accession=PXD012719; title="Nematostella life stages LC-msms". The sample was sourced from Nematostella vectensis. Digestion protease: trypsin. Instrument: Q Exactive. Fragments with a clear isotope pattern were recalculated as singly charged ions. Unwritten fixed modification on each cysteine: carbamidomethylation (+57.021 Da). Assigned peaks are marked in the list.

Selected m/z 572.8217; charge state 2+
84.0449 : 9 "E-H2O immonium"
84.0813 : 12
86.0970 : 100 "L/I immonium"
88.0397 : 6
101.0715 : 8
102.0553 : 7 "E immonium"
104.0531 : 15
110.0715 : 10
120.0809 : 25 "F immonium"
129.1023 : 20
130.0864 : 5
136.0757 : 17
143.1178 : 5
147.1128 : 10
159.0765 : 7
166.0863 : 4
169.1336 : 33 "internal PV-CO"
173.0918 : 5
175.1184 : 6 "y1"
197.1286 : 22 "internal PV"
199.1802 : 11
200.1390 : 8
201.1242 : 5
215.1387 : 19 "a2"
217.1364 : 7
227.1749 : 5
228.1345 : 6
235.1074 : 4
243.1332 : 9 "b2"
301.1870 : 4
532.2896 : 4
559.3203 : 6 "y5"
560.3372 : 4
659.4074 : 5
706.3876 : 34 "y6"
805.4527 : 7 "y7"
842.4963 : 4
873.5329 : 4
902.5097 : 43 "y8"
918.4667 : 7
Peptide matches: {"LEPVFAEAIR": "99%"}
Modifications: none; Calculated monoisotopic mass: 1143.6288 Da; Precursor error: +0.0 ppm; Bonds covered: 5 of 9; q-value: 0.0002; From protein: CYRIA/CYRIB Rac1 binding domain-containing protein (NEMVEDRAFT_v1g242616, A7S3J0); Location: 622-631; Taxon: Nematostella vectensis; Measured neutral mass: 1143.629 Da